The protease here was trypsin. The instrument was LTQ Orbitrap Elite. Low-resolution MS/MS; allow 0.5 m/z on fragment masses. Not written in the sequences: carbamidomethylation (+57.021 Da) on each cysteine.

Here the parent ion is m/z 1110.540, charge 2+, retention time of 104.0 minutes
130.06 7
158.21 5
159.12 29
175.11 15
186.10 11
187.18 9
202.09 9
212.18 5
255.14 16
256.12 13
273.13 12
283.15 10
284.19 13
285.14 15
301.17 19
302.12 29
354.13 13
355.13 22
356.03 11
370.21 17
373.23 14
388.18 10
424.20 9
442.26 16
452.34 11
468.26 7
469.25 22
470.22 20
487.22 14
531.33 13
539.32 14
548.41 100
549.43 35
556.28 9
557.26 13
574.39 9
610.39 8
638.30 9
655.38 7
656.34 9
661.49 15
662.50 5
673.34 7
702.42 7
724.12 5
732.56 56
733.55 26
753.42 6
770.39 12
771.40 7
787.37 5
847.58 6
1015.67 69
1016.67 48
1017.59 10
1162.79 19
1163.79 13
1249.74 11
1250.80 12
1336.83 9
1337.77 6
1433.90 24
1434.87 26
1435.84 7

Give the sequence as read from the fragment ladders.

The uncharged mass of the precursor at m/z 1110.540 (2+) is 2219.065 Da.

In the y series, reading runs from the C-terminus and begins at water plus a proton (19.018):
y1 175.11: +156.09 = R
y(n) 548.41: +373.30 = residues not identified by this step
y(n) 661.49: +113.08 = L/I
y(n) 732.56: +71.07 = A
y(n) 847.58: +115.02 = D
y(n) 1015.67: +168.09 = maybe A + P; order not shown
y(n) 1162.79: +147.12 = F
y(n) 1249.74: +86.95 = S
y(n) 1336.83: +87.09 = S
y(n) 1433.90: +97.07 = P
Going from the last y ion to the whole peptide (MH+): 786.17 = residues not identified by this step

b series read N-terminus first; origin at a proton (1.007):
b2 302.12: +301.11 = maybe D + W; order not shown
b3 373.23: +71.11 = A
b4 487.22: +113.99 = N
b5 574.39: +87.17 = S
b6 673.34: +98.95 = V
b7 787.37: +114.03 = N

That gives (301.11 Da)ANSVNPSSF(168.09 Da)DAL(373.30 Da)R; these steps do not settle the rest. I and L are not distinguished.

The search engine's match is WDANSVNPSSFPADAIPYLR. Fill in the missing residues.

301.11: WD, 301.106 by calculation
168.09: PA, 168.090 by calculation
373.30: PYL, 373.200 by calculation
Its calculated mass is 2219.065 Da, and the precursor gives 2219.065.

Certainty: high
Fragment assignments: y1 at 175.11 | y4 at 548.41 | y5 at 661.49 | y6 at 732.56 | y7 at 847.58 | y9 at 1015.67 | y10 at 1162.79 | y11 at 1249.74 | y12 at 1336.83 | y13 at 1433.90 | b2 at 302.12 | b3 at 373.23 | b4 at 487.22 | b5 at 574.39 | b6 at 673.34 | b7 at 787.37 | y1-NH3 at 158.21 | y4-NH3 at 531.33 | b2-H2O at 284.19 | b2-NH3 at 285.14 | b3-H2O at 355.13 | b4-H2O at 469.25 | b5-H2O at 556.28 | b5-NH3 at 557.26 | b6-H2O at 655.38 | b6-NH3 at 656.34 | b7-NH3 at 770.39 | y4 isotope at 549.43 | y5 isotope at 662.50 | y6 isotope at 733.55 | b7-NH3 isotope at 771.40 | y9 isotope at 1016.67 | y10 isotope at 1163.79 | y12 isotope at 1337.77 | y13 isotope at 1434.87